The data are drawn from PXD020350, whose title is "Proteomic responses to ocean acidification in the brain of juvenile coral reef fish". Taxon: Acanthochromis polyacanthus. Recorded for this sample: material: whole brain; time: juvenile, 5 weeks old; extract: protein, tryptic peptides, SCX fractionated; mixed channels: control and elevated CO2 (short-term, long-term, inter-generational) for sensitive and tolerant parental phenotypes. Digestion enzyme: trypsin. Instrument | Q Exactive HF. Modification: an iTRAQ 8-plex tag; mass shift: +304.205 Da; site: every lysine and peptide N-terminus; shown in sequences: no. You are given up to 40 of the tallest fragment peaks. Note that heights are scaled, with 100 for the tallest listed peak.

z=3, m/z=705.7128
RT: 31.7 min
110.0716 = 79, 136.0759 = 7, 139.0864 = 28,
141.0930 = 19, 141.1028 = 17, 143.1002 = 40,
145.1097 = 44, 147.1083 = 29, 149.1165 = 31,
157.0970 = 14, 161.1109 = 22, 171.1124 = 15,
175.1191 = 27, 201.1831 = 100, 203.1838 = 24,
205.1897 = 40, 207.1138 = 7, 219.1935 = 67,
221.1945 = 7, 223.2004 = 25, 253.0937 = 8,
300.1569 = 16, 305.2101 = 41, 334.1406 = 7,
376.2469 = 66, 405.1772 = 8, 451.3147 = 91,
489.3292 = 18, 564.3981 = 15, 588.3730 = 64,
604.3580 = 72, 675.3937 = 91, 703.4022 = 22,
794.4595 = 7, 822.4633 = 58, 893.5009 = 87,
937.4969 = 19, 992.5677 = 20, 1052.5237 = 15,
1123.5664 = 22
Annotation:
| m/z | ion |
|---|---|
| 451.3147 | y1+ +K |
| 588.3730 | y2+ +H |
| 703.4022 | y3+ +D |
| 937.4969 | y5+ +SF |
| 1052.5237 | y6+ +D |
| 1123.5664 | y7+ +A |
| 376.2469 | b1+ +A |
| 489.3292 | b2+ +L |
| 604.3580 | b3+ +D |
| 675.3937 | b4+ +A |
| 822.4633 | b5+ +F |
| 893.5009 | b6+ +A |
| 992.5677 | b7+ +V |
| 171.1124 | internal AV |
| 253.0937 | internal DH |
| 334.1406 | internal DAF |
| 405.1772 | internal DAFA |
| 110.0716 | H immonium |
| 305.2101 | whole tag |
Peptide: ALDAFAVADSFDHK (confidence 99%)
Chemical formula: C82[13C]14H147N23[15N]2O28
Calculated monoisotopic mass: 2114.1258 Da
Bonds covered: 12 of 13
From protein: Parvalbumin (A0A3Q1EBK5)
Position in protein: 15-28
Order not shown by the fragments: S10-F11